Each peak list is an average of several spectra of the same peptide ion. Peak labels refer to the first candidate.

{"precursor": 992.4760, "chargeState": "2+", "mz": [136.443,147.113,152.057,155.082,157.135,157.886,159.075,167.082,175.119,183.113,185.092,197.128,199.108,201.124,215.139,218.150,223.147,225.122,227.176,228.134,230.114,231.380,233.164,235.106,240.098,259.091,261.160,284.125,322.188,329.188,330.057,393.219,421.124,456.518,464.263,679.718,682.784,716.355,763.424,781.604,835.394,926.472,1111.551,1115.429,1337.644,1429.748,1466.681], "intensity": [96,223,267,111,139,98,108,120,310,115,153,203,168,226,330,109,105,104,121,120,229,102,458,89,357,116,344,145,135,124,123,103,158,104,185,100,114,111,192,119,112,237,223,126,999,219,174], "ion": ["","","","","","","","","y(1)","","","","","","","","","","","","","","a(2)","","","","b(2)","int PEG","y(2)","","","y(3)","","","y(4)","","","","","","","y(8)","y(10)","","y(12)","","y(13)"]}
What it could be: {"FIEQD[Methyl]PEGQYGLEAAFR": "95%"}
PTMs: methylation on D5
Share of listed intensity explained: 38%
Cleavages seen: 9 of 16
Species: Escherichia coli
Order not shown by the fragments: F1-I2, E3-Q4, P6-E7, G8-Q9, Y10-E13

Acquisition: Organism(s): Escherichia coli. Ions fragmented via HCD.